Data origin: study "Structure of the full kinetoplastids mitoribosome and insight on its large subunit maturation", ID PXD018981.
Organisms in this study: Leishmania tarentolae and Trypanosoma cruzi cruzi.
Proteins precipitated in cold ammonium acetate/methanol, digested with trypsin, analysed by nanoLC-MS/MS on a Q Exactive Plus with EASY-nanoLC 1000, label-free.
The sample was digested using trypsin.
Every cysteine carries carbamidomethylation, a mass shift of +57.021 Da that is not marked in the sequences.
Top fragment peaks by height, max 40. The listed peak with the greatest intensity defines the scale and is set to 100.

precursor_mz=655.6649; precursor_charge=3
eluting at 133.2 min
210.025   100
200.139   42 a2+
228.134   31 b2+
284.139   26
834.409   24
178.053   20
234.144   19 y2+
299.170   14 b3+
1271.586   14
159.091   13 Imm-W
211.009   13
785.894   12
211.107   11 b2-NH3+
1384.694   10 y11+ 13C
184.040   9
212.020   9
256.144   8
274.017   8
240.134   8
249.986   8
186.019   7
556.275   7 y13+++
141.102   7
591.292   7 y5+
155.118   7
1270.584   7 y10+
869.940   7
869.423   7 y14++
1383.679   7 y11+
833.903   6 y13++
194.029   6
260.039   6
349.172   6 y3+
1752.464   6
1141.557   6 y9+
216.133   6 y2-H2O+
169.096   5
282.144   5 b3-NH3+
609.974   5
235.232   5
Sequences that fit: {"NLAPWLEMYQKELDSK": "very high"}
Modifications: none; Formula: C89H137N21O27S; Mass error: +0.8 ppm; Cleavages seen: 8 of 15; Measured neutral mass: 1963.973 Da